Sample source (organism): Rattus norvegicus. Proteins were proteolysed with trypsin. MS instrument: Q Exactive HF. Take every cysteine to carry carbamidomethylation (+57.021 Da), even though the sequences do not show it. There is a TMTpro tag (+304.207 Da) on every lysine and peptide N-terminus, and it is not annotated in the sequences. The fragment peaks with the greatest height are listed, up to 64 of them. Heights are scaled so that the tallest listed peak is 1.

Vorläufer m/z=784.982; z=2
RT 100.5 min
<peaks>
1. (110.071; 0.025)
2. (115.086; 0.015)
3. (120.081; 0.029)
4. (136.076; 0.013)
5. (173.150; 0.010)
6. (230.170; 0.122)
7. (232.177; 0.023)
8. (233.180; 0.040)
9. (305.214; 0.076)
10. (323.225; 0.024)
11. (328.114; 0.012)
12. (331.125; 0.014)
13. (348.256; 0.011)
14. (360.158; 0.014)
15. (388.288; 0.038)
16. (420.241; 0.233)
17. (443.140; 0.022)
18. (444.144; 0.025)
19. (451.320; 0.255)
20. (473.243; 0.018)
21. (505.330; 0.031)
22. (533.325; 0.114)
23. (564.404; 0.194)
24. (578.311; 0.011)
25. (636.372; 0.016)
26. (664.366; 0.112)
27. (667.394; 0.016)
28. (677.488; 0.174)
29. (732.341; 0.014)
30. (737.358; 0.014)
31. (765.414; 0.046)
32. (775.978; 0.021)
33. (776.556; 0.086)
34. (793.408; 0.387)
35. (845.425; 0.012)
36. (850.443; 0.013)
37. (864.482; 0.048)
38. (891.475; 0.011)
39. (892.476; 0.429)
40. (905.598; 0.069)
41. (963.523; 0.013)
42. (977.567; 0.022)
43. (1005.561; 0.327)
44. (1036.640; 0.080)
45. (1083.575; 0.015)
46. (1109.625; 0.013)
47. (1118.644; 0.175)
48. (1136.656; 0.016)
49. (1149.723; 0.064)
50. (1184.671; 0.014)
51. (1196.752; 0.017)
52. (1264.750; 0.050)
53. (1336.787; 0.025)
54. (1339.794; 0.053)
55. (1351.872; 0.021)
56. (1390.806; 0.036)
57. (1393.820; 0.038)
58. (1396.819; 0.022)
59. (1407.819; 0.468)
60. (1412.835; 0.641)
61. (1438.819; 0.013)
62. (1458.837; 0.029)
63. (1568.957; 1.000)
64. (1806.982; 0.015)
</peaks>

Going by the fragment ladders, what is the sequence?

The neutral mass calculated from the precursor m/z 784.982 and charge 2+ is 1567.949 Da.

The y series goes from the C-terminus, and its starting value is water plus a proton (19.018):
y1 451.320: +432.302 = K(+304.21)
y2 564.404: +113.084 = L/I
y3 677.488: +113.084 = L/I
y4 776.556: +99.068 = V
y5 905.598: +129.042 = E
y6 1036.640: +131.042 = M
y7 1149.723: +113.083 = L/I
Final y -> MH+: 419.23 = D with the terminal +304.21

b ladder from the N-terminus, baseline proton = 1.007:
b1 420.241: +419.234 = D with the terminal +304.21
b2 533.325: +113.084 = L/I
b3 664.366: +131.041 = M
b4 793.408: +129.042 = E
b5 892.476: +99.068 = V
b6 1005.561: +113.085 = L/I
b7 1118.644: +113.083 = L/I
Final b -> MH+ less water: 432.30 = K(+304.21)

The matched peptide reads DIMEVILK and has a calculated mass of 1567.950 Da. The mass differences alone cannot distinguish L from I.

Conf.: almost certain
Ions assigned: cleaved tag 305.214 | int. MEV 360.158 | b1 420.241 | y1 451.320 | int. IMEV 473.243 | a2 505.330 | b2 533.325 | y2 564.404 | a3 636.372 | b3 664.366 | y3 677.488 | a4 765.414 | parent-H2O 2+ 775.978 | y4 776.556 | b4 793.408 | a5 864.482 | b5 892.476 | y5 905.598 | a6 977.567 | b6 1005.561 | y6 1036.640 | b7 1118.644 | y7 1149.723 | parent 1568.957